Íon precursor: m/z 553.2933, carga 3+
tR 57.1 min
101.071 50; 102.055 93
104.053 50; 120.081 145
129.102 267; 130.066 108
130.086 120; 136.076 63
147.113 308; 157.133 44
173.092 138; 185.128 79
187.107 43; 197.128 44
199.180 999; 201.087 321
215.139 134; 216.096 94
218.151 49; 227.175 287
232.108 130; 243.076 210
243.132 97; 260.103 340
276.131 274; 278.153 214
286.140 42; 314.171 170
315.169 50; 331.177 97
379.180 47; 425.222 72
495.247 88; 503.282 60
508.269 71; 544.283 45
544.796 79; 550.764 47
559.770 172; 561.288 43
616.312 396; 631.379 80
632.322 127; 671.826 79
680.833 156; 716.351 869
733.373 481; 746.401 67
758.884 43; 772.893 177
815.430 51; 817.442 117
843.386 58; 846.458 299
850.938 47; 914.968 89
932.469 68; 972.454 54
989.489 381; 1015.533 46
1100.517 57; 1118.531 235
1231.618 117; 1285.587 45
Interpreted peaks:
147.113  y1
503.282  y4
631.379  y5
746.401  y6
817.442  y7
932.469  y8
989.489  y9
495.247  y9++
1118.531  y10
559.770  y10++
1231.618  y11
616.312  y11++
680.833  y12++
716.351  y13++
772.893  y14++
227.175  b2
129.102  y1-H2O
130.086  y1-NH3
130.066  y2-NH3++
972.454  y9-NH3
1100.517  y10-H2O
550.764  y10-H2O++
671.826  y12-H2O++
199.180  a2
157.133  internal-IA-CO
173.092  internal-AE-CO
185.128  internal-IA
201.087  internal-AE
215.139  internal-EL-CO
243.132  internal-EL
314.171  internal-IAE
102.055  imm E
Matches:
1) IIAELEGDADKNLEK 0.99
Monoisotopic mass: 1656.8570 Da; Mass error: +0.6 ppm

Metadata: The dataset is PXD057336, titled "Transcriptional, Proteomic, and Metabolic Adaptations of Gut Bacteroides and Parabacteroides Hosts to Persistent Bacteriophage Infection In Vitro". Cleaved with trypsin. Acquisition details: instrument Orbitrap Exploris 480, fragmentation HCD.